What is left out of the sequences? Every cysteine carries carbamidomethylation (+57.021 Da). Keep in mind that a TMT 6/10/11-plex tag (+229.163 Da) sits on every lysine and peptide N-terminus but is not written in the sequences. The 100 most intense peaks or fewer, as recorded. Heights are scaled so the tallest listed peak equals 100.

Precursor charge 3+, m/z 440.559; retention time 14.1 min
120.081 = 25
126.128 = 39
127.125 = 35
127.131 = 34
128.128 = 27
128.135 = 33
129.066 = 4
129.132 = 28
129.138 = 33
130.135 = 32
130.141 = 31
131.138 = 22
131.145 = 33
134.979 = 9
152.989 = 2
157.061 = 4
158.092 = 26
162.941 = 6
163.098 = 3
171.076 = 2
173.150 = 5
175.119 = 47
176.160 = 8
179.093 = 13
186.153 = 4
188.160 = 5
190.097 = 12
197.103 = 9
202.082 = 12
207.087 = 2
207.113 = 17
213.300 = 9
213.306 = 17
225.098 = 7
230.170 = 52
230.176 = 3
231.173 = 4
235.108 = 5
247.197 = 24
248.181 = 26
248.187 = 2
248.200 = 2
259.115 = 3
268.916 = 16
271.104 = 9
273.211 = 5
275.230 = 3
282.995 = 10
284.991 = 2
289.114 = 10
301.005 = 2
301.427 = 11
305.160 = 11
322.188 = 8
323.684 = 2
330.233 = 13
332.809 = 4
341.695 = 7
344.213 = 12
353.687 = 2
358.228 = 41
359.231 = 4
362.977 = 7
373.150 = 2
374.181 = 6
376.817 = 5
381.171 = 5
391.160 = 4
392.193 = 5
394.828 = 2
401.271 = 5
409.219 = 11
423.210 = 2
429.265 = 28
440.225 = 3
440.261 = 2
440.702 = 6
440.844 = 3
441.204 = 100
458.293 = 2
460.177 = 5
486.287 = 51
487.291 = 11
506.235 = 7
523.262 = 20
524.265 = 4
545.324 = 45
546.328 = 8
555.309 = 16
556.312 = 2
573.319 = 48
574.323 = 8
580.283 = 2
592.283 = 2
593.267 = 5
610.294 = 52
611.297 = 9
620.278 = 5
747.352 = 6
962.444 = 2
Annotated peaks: 175.119 is y1 +R | 322.188 is y2 +F | 409.219 is y3 +S | 523.262 is y4 +N | 610.294 is y5 +S | 747.352 is y6 +H | 374.181 is y6(2+) | 962.444 is y9 +AGS | 358.228 is b1 +Q | 429.265 is b2 +A | 486.287 is b3 +G | 573.319 is b4 +S | 158.092 is y1-17 | 305.160 is y2-17 | 392.193 is y3-17 | 506.235 is y4-17 | 592.283 is y5-18 | 593.267 is y5-17 | 555.309 is b4-18 | 330.233 is a1 | 401.271 is a2 | 458.293 is a3 | 545.324 is a4 | 129.066 is internal-AG | 197.103 is internal-SH-28 | 202.082 is internal-SN | 207.087 is internal-SH-18 | 207.113 is internal-SF-28 | 225.098 is internal-SH | 235.108 is internal-SF | 271.104 is internal-SNS-18 | 289.114 is internal-SNS | 120.081 is immonium F | 230.170 is intact tag | 126.128 is reporter | 127.125 is reporter | 127.131 is reporter | 128.128 is reporter | 128.135 is reporter | 129.132 is reporter | 129.138 is reporter | 130.135 is reporter | 130.141 is reporter | 131.138 is reporter | 131.145 is reporter | 231.173 is intact tag iso1 | 359.231 is b1 iso1 | 487.291 is b3 iso1 | 524.265 is y4 iso1 | 546.328 is a4 iso1 | 556.312 is b4-18 iso1 | 574.323 is b4 iso1 | 611.297 is y5 iso1
Match: QAGSHSNSFR
Confidence: 99%
Elemental formula: C52[13C]4H87N18[15N]O18
Backbone bonds with an ion: 9 of 9
From protein: Receptor-type tyrosine-protein phosphatase alpha (Ptpra, P18052)
Species: Mus musculus
Observed mass: 1318.655 Da

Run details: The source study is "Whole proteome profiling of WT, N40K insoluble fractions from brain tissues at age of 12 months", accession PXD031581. The sample is from Mus musculus. Insoluble proteome of hippocampus from 12-month-old wild-type and N40K transgenic mice (splicing-related Alzheimer's disease model) was profiled to find protein changes in insoluble fractions. Samples were TMT-multiplexed and fractionated by basic pH reverse-phase chromatography before LC-MS/MS. Sample details: run type: fraction series; material: hippocampus; time: 12 months of age; extract: RIPA-insoluble fraction (8 M urea, 2% SDS); tmt mix: wild type and N40K transgenic; fraction: 29. Digestion enzyme: trypsin. The mass spectrometer used was Q Exactive HF, with HCD as the fragmentation method.